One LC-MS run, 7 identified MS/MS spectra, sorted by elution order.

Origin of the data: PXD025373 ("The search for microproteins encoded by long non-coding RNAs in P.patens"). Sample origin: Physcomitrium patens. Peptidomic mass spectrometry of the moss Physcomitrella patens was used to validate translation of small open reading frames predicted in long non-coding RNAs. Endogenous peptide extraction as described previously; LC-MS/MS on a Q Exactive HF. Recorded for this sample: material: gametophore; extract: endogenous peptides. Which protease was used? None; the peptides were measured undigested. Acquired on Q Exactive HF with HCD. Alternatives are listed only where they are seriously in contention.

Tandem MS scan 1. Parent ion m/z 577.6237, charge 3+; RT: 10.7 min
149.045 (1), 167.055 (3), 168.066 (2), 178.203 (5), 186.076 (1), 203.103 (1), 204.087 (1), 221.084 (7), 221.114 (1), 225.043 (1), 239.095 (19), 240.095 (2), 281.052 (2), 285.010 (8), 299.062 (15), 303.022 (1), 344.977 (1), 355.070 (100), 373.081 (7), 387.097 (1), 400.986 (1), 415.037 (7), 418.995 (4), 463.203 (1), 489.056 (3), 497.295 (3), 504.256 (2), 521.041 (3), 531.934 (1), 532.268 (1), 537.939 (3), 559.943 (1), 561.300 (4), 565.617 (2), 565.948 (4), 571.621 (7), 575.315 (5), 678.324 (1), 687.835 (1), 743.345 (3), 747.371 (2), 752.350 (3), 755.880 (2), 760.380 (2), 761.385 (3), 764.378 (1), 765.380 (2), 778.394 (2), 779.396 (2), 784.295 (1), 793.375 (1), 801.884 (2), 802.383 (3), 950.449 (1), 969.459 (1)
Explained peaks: y2 at 221.114 | y14++ at 687.835 | y15++ at 752.350 | y16++ at 801.884 | b15++ at 755.880 | y2-H2O at 203.103 | y15-H2O++ at 743.345 | y16-NH3++ at 793.375 | b15-NH3++ at 747.371 | p-H2O+++ at 571.621 | y16++ isotope at 802.383
Peptide matches:
  KVENAIAGHGTHGTHTT (highly likely, 90%)
Measured neutral mass: 1729.849 Da

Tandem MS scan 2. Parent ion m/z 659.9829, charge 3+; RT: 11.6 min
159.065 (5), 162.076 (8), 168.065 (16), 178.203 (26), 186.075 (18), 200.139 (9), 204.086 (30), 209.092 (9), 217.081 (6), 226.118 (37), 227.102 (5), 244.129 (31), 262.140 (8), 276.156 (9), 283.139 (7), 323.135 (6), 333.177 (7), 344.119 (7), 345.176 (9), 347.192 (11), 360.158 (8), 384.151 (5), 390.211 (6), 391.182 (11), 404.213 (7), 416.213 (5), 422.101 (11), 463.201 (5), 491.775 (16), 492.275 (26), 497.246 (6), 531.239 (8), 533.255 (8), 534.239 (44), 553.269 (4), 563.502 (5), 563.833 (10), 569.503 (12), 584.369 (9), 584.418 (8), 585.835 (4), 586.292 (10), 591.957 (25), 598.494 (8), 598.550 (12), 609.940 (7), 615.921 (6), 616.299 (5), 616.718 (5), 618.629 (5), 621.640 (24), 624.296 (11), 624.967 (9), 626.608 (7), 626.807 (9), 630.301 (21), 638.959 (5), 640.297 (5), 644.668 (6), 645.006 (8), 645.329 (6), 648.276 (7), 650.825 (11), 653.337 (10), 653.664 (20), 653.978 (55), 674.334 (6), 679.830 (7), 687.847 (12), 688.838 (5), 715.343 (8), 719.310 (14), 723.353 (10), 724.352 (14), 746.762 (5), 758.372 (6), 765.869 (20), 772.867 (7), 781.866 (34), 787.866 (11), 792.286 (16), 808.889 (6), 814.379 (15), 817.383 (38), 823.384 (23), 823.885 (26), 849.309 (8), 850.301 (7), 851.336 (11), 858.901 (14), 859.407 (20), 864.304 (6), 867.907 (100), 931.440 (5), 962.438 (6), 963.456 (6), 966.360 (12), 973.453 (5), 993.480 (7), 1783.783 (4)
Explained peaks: y3 at 333.177 | y4 at 404.213 | y5 at 533.255 | y6 at 648.276 | y9 at 962.438 | y14++ at 688.838 | y15++ at 724.352 | y16++ at 781.866 | y18++ at 867.907 | y19+++ at 621.640 | b2 at 244.129 | b3 at 345.176 | b4 at 416.213 | b5 at 531.239 | b16++ at 787.866 | b17++ at 823.384 | y14-H2O++ at 679.830 | y15-H2O++ at 715.343 | y16-H2O++ at 772.867 | y18-H2O++ at 858.901 | b2-H2O at 226.118 | b2-NH3 at 227.102 | b17-H2O++ at 814.379 | p-H2O+++ at 653.978 | internal-AK at 200.139 | b17++ isotope at 823.885 | y18-H2O++ isotope at 859.407
Peptide matches:
  DKTADAAGSAKDKADEAKDA (almost certain, 99%)
Measured neutral mass: 1976.927 Da

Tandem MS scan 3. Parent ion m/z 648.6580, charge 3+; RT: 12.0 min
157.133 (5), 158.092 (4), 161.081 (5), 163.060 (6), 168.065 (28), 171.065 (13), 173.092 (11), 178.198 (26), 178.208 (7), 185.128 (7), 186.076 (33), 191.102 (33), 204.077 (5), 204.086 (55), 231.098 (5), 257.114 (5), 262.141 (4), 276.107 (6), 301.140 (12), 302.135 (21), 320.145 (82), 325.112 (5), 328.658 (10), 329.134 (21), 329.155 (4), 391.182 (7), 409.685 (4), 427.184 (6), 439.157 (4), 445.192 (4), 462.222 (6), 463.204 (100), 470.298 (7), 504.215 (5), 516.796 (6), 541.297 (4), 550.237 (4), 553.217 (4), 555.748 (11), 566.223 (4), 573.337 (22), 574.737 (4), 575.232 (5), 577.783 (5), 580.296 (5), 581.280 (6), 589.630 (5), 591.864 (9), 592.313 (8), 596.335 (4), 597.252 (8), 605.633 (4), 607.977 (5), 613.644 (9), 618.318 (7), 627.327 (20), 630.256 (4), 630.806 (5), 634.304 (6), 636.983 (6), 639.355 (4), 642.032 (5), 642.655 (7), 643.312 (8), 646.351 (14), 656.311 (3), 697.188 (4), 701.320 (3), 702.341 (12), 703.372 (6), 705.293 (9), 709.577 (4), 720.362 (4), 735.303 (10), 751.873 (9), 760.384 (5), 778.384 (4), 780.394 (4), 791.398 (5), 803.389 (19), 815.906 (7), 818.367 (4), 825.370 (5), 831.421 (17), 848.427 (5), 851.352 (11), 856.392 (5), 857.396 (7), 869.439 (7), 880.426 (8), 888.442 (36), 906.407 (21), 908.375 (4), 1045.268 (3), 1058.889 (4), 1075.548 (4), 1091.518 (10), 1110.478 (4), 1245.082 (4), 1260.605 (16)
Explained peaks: y6 at 592.313 | y7 at 720.362 | y8 at 791.398 | y13++ at 702.341 | y14++ at 751.873 | y15++ at 815.906 | y16++ at 880.426 | b2 at 185.128 | b5 at 541.297 | b16++ at 869.439 | y16-CH4SO++ at 848.427 | a2 at 157.133 | p-CH4SO+++ at 627.327 | p-H2O+++ at 642.655
Peptide matches:
  LAEQVKAEM(ox)HAQRSAATS (highly likely, 90%)
Measured neutral mass: 1942.952 Da

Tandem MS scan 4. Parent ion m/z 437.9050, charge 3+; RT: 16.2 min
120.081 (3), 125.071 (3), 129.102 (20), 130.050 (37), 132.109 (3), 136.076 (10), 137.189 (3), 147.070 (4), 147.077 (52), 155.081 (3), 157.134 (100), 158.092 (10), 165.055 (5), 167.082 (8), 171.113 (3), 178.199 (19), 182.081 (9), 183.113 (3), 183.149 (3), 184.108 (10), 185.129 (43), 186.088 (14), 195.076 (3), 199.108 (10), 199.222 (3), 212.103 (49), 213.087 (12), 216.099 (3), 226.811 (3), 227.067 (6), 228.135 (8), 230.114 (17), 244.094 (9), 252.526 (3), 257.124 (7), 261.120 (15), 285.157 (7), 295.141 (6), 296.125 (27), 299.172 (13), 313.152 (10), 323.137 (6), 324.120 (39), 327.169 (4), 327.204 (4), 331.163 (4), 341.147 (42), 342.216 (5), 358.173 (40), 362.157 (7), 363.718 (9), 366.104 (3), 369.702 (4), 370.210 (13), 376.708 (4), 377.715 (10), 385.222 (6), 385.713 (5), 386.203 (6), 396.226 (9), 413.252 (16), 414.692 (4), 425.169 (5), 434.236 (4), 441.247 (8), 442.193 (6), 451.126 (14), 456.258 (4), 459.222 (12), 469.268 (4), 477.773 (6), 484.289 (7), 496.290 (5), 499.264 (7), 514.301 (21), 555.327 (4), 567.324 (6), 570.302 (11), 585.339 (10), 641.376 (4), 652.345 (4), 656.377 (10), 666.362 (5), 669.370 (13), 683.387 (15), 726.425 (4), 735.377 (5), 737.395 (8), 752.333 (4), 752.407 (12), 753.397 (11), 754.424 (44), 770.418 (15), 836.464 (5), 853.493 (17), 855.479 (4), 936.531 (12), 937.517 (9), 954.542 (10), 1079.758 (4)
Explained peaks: y1 at 147.077 | y2 at 261.120 | y3 at 358.173 | y4 at 459.222 | b2 at 185.129 | b3 at 299.172 | b4 at 370.210 | b5 at 441.247 | b7 at 683.387 | b8 at 754.424 | b8++ at 377.715 | b9 at 853.493 | b10 at 954.542 | b10++ at 477.773 | y1-NH3 at 130.050 | y2-NH3 at 244.094 | y3-NH3 at 341.147 | y4-NH3 at 442.193 | b7-NH3 at 666.362 | b8-NH3 at 737.395 | b9-NH3 at 836.464 | b10-H2O at 936.531 | b10-NH3 at 937.517 | a2 at 157.134 | a4 at 342.216 | a5 at 413.252 | a8 at 726.425 | internal-NA-CO at 158.092 | internal-AV at 171.113 | internal-PN-CO at 184.108 | internal-NA at 186.088 | internal-TP at 199.108 | internal-PN at 212.103 | internal-LN at 228.135 | internal-NAA at 257.124 | internal-NAV at 285.157 | internal-TPN-H2O at 295.141 | internal-TPN at 313.152 | internal-NAAK at 385.222 | internal-NAVT at 386.203
Peptide matches:
  ALNAAKNAVTPNQ (almost certain, 99%)
Measured neutral mass: 1310.693 Da

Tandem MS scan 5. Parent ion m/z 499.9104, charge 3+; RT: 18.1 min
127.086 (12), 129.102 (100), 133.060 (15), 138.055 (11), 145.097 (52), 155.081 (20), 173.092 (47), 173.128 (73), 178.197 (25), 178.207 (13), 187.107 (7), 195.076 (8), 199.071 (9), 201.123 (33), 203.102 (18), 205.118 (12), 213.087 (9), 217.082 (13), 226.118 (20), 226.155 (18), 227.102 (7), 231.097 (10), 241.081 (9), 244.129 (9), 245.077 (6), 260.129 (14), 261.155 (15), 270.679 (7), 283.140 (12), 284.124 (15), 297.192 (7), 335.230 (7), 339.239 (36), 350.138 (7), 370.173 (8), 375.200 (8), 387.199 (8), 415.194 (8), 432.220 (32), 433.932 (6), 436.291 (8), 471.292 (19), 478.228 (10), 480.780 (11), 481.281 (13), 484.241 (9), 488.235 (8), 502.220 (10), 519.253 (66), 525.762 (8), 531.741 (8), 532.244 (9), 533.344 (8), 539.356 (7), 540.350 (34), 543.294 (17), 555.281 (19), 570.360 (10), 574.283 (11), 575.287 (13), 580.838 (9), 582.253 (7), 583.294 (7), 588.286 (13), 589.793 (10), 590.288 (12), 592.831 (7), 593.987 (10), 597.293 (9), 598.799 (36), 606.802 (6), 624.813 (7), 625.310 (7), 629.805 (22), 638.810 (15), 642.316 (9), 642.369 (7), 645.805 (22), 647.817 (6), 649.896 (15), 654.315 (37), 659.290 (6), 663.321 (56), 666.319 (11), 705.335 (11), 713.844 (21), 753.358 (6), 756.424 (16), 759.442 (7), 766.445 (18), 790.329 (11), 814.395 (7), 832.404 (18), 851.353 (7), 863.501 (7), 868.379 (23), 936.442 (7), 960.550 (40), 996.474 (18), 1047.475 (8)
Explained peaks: y1 at 133.060 | y2 at 261.155 | y3 at 375.200 | y4 at 432.220 | y5 at 519.253 | y5++ at 260.129 | y6 at 666.319 | y7 at 753.358 | y8 at 868.379 | y9 at 996.474 | y10++ at 555.281 | y11++ at 598.799 | y12++ at 663.321 | y13++ at 713.844 | b2 at 173.092 | b8 at 832.404 | y2-NH3 at 244.129 | y4-NH3 at 415.194 | y5-NH3 at 502.220 | y8-NH3 at 851.353 | y11-H2O++ at 589.793 | y11-NH3++ at 590.288 | y12-H2O++ at 654.315 | y13-NH3++ at 705.335 | b2-H2O at 155.081 | b3-H2O at 284.124 | b5-H2O at 484.241 | b8-H2O at 814.395 | a2 at 145.097 | internal-SGNK at 387.199 | internal-KDSF at 478.228
Peptide matches:
  ATESIKDSFSGNKN (almost certain, 99%)
Measured neutral mass: 1496.709 Da

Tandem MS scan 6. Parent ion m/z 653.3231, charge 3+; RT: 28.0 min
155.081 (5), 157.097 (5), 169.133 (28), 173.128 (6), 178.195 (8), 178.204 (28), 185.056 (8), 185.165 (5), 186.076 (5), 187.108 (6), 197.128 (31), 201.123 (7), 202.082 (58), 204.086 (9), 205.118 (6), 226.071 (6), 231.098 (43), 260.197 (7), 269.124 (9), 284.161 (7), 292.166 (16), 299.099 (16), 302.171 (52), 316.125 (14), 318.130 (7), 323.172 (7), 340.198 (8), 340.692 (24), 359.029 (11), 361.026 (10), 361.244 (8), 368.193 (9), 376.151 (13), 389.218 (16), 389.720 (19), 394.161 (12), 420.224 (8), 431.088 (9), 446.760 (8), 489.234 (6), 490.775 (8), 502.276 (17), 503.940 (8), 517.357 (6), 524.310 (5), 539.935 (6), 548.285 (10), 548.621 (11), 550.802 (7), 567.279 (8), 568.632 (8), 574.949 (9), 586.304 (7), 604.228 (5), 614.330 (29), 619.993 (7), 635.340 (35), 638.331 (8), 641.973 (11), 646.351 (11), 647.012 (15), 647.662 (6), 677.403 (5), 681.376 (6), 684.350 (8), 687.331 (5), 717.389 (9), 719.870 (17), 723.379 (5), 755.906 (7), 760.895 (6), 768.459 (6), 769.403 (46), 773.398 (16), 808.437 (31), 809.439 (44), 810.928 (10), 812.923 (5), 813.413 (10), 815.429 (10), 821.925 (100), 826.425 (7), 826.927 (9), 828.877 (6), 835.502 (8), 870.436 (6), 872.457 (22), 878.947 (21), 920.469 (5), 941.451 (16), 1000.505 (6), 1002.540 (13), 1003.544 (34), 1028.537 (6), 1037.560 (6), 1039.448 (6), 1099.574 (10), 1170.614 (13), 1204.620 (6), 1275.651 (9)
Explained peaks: y2 at 205.118 | y9 at 920.469 | y12 at 1204.620 | y13 at 1275.651 | y13++ at 638.331 | y16++ at 773.398 | y17++ at 821.925 | y17+++ at 548.285 | y18++ at 878.947 | b2 at 202.082 | b3 at 316.125 | y2-H2O at 187.108 | y7-H2O at 687.331 | y17-H2O++ at 812.923 | y17-NH3++ at 813.413 | y18-NH3++ at 870.436 | b2-NH3 at 185.056 | b3-NH3 at 299.099 | internal-NPG at 269.124 | internal-PGNV at 368.193 | y17+++ isotope at 548.621
Peptide matches:
  SNNPGNVAANVKSKADDAVS (highly likely, 90%)
Measured neutral mass: 1956.947 Da

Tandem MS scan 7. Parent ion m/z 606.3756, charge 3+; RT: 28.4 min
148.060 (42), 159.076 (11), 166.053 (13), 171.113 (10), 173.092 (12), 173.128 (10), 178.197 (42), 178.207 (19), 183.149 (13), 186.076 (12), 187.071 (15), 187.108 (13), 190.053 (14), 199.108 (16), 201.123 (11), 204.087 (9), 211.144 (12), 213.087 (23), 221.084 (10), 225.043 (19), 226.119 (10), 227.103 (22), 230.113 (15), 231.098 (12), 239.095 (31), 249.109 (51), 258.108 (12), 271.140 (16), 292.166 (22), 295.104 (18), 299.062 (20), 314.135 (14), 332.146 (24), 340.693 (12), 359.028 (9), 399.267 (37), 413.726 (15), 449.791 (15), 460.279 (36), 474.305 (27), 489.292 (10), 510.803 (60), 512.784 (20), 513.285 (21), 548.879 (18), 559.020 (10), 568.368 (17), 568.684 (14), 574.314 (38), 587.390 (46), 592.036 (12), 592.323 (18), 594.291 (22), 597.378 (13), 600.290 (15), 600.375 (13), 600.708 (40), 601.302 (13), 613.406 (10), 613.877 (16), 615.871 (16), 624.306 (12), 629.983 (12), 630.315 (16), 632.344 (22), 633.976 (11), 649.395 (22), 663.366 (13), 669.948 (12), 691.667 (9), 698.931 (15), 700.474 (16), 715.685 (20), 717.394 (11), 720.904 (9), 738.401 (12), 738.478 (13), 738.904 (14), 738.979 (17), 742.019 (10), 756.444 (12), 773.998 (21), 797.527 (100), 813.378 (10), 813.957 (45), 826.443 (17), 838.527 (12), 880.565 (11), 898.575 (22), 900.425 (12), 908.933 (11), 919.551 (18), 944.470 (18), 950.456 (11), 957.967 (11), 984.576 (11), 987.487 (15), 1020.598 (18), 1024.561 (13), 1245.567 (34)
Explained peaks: y4 at 474.305 | y5 at 587.390 | y6 at 700.474 | y7 at 797.527 | y7++ at 399.267 | y8 at 898.575 | y8++ at 449.791 | y11++ at 613.406 | y12++ at 669.948 | y13++ at 738.478 | y14++ at 773.998 | y15+++ at 559.020 | b3 at 271.140 | b6 at 592.323 | b7 at 663.366 | b9 at 919.551 | b9++ at 460.279 | b10 at 1020.598 | b10++ at 510.803 | b12++ at 615.871 | y8-H2O at 880.565 | b6-H2O at 574.314 | p-H2O+++ at 600.375 | p-NH3+++ at 600.708 | y13++ isotope at 738.979
Peptide matches:
  AAQAHLAKKTPLIVSRI (almost certain, 99%)
Measured neutral mass: 1816.105 Da